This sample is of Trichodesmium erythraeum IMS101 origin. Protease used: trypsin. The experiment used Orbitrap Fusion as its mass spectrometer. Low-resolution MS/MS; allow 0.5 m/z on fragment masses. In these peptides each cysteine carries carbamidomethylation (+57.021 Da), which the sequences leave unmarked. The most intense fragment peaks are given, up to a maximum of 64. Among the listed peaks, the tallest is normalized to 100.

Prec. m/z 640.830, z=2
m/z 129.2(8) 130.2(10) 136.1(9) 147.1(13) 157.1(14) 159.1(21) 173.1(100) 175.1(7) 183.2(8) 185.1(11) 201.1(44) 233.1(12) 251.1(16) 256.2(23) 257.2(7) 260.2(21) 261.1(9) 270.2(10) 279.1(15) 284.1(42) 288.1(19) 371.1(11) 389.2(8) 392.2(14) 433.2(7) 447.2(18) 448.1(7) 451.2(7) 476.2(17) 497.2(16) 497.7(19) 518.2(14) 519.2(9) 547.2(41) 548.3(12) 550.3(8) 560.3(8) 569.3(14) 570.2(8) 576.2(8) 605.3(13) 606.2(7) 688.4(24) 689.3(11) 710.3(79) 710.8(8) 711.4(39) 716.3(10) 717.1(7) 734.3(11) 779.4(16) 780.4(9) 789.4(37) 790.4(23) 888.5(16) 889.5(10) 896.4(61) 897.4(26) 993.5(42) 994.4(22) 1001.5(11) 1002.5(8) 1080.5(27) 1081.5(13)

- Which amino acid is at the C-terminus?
  K, that is, lysine.

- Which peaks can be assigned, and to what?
  y1 +K at 147.1, y2 +L at 260.2, y3 +E at 389.2, y4 +S at 476.2, y5 +A at 547.2, y6 +Y at 710.3, y7 +W at 896.4, y8 +P at 993.5, y8^2+ at 497.2, y9 +S at 1080.5, b2 +SL at 201.1, b3 +S at 288.1, b6 +PWY at 734.3, y3-H2O at 371.1, b2-H2O at 183.2, b3-H2O at 270.2, b6-H2O at 716.3, a2 at 173.1, immonium Y at 136.1, immonium W at 159.1, y5 isotope at 548.3, y7 isotope at 897.4, y8 isotope at 994.4, y9 isotope at 1081.5

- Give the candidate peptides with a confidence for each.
  SLSPWYASELK, almost certain